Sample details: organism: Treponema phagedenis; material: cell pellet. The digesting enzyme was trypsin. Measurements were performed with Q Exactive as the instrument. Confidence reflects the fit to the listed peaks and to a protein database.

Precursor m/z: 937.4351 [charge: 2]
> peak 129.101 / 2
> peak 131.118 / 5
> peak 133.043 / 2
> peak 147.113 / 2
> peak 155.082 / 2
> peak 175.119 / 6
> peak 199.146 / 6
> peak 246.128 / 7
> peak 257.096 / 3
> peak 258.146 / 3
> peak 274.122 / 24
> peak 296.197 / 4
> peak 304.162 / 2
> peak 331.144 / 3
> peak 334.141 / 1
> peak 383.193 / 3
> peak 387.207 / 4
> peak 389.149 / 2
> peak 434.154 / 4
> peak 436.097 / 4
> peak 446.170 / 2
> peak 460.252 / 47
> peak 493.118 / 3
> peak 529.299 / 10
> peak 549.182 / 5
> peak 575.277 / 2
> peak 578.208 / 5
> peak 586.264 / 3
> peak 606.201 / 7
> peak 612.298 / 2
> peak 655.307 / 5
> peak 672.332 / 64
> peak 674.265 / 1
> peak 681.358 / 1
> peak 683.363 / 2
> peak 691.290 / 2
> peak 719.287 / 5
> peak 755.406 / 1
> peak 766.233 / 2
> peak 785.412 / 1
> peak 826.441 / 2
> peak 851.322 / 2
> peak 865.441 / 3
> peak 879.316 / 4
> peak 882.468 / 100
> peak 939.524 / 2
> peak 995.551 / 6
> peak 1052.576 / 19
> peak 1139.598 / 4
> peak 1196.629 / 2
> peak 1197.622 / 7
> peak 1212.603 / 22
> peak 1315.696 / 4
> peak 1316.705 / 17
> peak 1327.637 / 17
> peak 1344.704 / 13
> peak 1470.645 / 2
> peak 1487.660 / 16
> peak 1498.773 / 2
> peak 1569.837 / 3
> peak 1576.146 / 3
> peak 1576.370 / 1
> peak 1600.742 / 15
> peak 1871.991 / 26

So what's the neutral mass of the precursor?
1872.856 Da, from (m/z − 1.00728) × 2.

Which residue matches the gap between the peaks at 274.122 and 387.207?
They sit 113.085 apart, and that matches leucine or isoleucine (L/I) (residue mass 113.084).

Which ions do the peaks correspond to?
y1+ (175.119); y2+ (304.162); y4+ (460.252); y5+ (575.277); y6+ (672.332); y7+ (785.412); y8+ (882.468); y9+ (995.551); y10+ (1052.576); y11+ (1212.603); y12+ (1327.637); y13+ (1487.660); y14+ (1600.742); b2+ (274.122); b3+ (387.207); b7+ (879.316); y6-NH3+ (655.307); y8-NH3+ (865.441); y13-NH3+ (1470.645); a2+ (246.128); a7+ (851.322); int C(cam)GL (331.144); int IPDG (383.193); int IC(cam)D (389.149); int C(cam)IC(cam) (434.154); int C(cam)DC(cam) (436.097); int DC(cam)GL (446.170); int C(cam)DC(cam)G (493.118); int C(cam)IC(cam)D (549.182); Imm-C(cam) (133.043)

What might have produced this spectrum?
IC(cam)IC(cam)DC(cam)GLPIPDGVER
Confidence: 99%
Probably mixed in: RLENLEAIAEGFPGVEK (2+), giving y1+ (147.113); y5+ (529.299); b6+ (755.406); b7+ (826.441); b8+ (939.524); b10+ (1139.598); b11+ (1196.629)